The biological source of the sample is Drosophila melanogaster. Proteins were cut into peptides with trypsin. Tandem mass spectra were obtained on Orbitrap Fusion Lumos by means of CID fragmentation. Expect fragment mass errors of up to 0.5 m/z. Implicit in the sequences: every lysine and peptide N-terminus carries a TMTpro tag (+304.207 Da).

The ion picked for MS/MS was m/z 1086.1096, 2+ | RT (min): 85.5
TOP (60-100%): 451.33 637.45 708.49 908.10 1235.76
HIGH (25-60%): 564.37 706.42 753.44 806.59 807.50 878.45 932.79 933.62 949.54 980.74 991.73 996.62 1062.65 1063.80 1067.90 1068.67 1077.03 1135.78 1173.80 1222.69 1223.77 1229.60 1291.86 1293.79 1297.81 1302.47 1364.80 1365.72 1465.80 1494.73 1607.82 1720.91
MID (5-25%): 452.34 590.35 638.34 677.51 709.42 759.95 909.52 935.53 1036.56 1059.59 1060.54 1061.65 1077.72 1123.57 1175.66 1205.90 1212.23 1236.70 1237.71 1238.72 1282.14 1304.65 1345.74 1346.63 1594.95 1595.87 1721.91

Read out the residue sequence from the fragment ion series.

Neutral mass 2170.205 Da (precursor m/z 1086.1096, 2+).

Stepping through the y ions from the C-terminus, beginning from water plus a proton (19.018):
y1 451.33: +432.31 = K(+304.21)
y2 564.37: +113.04 = L/I
y3 677.51: +113.14 = L/I
y4 806.59: +129.08 = E
y5 935.53: +128.94 = E
y7 1135.78: +200.25 = tentatively A + E, or C + P, or L/I + S, or T + V, order unknown
y8 1222.69: +86.91 = S
y9 1293.79: +71.10 = A
y10 1364.80: +71.01 = A
y11 1465.80: +101.00 = T
y12 1594.95: +129.15 = E
Mass difference, last y ion to MH+: 576.26 = a gap (residues unknown)

From a start of one proton (1.007), the b ions read from the N-terminal end:
b? 706.42: +705.41 = a gap (residues unknown)
b? 807.50: +101.08 = T
b? 878.45: +70.95 = A
b? 949.54: +71.09 = A
b? 1036.56: +87.02 = S
b? 1123.57: +87.01 = S
b? 1365.72: +242.15 = tentatively E + L/I, or N + Q, order unknown
b? 1494.73: +129.01 = E
b? 1607.82: +113.09 = L/I
b? 1720.91: +113.09 = L/I
Spacing between the final b ion and MH+ minus water: 432.29 = K(+304.21)

From b 1123.57, y 935.53 and the neutral mass: 113.12 = L/I

What the steps support is [gap 576.26]ETAASSLEELLK; they leave the rest open. L is written for L/I.

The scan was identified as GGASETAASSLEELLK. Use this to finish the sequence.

Gap 576.26 -> [TMTpro]-GGAS (576.319)
Peptide mass: 2170.198 Da (calculated).

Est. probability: 0.99
Fragment annotation:
mz,ion
451.33,y1+
949.54,b8+
1607.82,b14+
1720.91,b15+
1222.69,y8+
1494.73,b13+
1077.03,parent-H2O++
1365.72,b12+
1135.78,y7+
878.45,b7+
807.50,b6+
564.37,y2+
1293.79,y9+
1223.77,y8+ iso1
806.59,y4+
706.42,b5+
1364.80,y10+
1465.80,y11+
935.53,y5+
1036.56,b9+
677.51,y3+
1595.87,y12+ iso1
1594.95,y12+
1721.91,b15+ iso1
1123.57,b10+
452.34,y1+ iso1